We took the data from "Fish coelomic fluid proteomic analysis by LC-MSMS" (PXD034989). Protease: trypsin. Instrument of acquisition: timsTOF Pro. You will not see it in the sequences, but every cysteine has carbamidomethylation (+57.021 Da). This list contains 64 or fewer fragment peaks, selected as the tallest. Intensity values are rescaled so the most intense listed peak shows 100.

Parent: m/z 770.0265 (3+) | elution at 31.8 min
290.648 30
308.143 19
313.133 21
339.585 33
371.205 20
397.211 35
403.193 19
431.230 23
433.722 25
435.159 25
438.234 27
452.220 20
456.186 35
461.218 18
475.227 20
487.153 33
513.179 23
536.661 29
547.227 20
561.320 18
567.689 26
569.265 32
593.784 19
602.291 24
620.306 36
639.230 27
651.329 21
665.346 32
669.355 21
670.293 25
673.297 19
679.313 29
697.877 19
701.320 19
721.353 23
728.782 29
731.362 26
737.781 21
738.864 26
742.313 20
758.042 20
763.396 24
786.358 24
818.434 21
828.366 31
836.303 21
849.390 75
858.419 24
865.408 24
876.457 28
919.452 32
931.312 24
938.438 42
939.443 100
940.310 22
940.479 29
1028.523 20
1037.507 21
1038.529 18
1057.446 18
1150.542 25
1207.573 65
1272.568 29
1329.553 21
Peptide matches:
#1 KGM[+15.9949]QFASTAVGGSSQAM[+15.9949]QAGFSK (0.90)
Calculated mass: 2307.0624 Da
Mass error: -2.0 ppm
Intensity explained: 18%
Neutral mass: 2307.058 Da
Residues the ladder does not order: K1-Q4, F5-A9, G11-A19, G20-K23
Fragment assignments: 438.234 -> y4; 461.218 -> b4; 938.438 -> b9; 1037.507 -> b10; 620.306 -> y6-NH3; 1150.542 -> y12-CH4SO; 1207.573 -> y13-CH4SO; 849.390 -> b8-H2O